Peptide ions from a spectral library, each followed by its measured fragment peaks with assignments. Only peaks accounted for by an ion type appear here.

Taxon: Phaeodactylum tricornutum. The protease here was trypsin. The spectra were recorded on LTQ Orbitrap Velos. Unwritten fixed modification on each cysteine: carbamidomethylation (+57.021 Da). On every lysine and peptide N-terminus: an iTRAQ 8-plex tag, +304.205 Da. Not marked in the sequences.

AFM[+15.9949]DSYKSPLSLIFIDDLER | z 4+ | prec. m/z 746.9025
136.076;8 <imm(Y)>
175.119;5 <y1>
201.122;3 <internal-LS>
233.164;10 <internal-IF-CO>
261.159;8 <internal-IF>
305.210;7 <cleaved tag>
376.248;7 <b1>
417.244;7 <y3>
454.226;4 <y7²⁺>
523.313;6 <b2>
532.271;14 <y4>
647.298;44 <y5>
670.345;3 <b3>
734.389;27 <b7²⁺>
760.382;42 <y6>
768.900;10 <b8-H2O²⁺>
777.905;43 <b8²⁺>
785.381;3 <b4>
882.971;13 <b10²⁺>
890.423;4 <y7-NH3>
907.452;100 <y7>
917.482;23 <b11-H2O²⁺>
926.489;29 <b11²⁺>
974.028;15 <b12-H2O²⁺>
983.032;37 <b12²⁺>
1020.534;25 <y8>
1039.575;18 <b13²⁺>
1113.101;7 <b14²⁺>
1220.649;5 <y10>
Reliability: firm

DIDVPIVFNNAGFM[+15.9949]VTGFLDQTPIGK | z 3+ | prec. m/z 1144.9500
247.112;5 <internal-M[+15.9949]V>
359.740;7 <y4²⁺>
420.234;10 <b1>
451.318;13 <y1>
508.335;41 <y2>
533.323;9 <b2>
648.346;51 <b3>
718.473;100 <y4>
747.416;99 <b4>
819.519;26 <y5>
929.565;10 <y6-H2O>
947.582;16 <y6>
957.550;41 <b6>
1056.622;50 <b7>
1062.601;31 <y7>
1175.693;25 <y8>
1203.687;21 <b8>
1317.725;16 <b9>
1322.753;8 <y9>
1379.785;32 <y10>
1480.849;19 <y11>
1502.813;19 <b11>
1579.911;10 <y12>
Reliability: firm